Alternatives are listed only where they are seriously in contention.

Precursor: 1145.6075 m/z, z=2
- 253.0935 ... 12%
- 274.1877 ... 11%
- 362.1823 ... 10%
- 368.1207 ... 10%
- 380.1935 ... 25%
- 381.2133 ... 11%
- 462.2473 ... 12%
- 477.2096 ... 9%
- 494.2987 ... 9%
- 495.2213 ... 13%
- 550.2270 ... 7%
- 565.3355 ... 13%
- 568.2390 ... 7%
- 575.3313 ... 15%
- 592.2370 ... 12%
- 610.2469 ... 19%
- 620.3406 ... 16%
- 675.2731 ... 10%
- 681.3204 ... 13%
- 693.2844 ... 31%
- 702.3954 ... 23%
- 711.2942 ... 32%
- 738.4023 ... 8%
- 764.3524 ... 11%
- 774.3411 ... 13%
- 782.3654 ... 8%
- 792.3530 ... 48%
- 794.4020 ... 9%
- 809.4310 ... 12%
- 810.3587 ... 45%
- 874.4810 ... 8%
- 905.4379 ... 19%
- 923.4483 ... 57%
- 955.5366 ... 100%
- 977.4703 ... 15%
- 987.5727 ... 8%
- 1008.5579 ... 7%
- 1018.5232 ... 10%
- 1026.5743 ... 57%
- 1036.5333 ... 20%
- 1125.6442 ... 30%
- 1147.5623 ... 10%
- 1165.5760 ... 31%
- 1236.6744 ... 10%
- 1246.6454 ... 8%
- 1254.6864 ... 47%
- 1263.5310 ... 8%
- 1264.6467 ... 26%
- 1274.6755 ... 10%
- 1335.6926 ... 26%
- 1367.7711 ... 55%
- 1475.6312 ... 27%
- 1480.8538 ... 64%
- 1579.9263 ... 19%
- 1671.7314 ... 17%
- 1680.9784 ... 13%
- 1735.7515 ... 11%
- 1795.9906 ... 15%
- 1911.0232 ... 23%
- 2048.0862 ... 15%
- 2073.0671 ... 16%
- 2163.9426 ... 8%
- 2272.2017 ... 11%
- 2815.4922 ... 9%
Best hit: EIHDDTVLLEVAPGVHALYAK - confident
Elemental formula: C104H164N26O32
Cleavages seen: 16 of 20
From protein: Preprotein translocase subunit YajC (SRIMR7_34230, A0ABY3ZA70)
Observed mass: 2289.200 Da
Stretches of unproven order: E1-I2, P13-V15, A20-K21
Annotation:
- 381.2133: y3
- 494.2987: y4
- 565.3355: y5
- 702.3954: y6
- 955.5366: y9
- 1026.5743: y10
- 1125.6442: y11
- 1254.6864: y12
- 1367.7711: y13
- 1480.8538: y14
- 1579.9263: y15
- 1680.9784: y16
- 1795.9906: y17
- 1911.0232: y18
- 2048.0862: y19
- 380.1935: b3
- 495.2213: b4
- 610.2469: b5
- 711.2942: b6
- 810.3587: b7
- 923.4483: b8
- 1036.5333: b9
- 1165.5760: b10
- 1264.6467: b11
- 1335.6926: b12
- 2073.0671: b19
- 1236.6744: y12-H2O
- 362.1823: b3-H2O
- 477.2096: b4-H2O
- 592.2370: b5-H2O
- 693.2844: b6-H2O
- 792.3530: b7-H2O
- 905.4379: b8-H2O
- 1018.5232: b9-H2O
- 1147.5623: b10-H2O
- 782.3654: a7
- 253.0935: int(HD)
- 368.1207: int(HDD)
- 462.2473: int(PGVHA)
- 575.3313: int(PGVHAL)

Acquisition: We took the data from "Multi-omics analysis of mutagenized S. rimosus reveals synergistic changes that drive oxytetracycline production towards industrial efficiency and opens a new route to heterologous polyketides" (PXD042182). Sample from Streptomyces rimosus subsp. rimosus. Sample details: material: cells. The digesting enzyme was trypsin. Data acquired on Q Exactive HF. Fragments with a clear isotope pattern were recalculated as singly charged ions.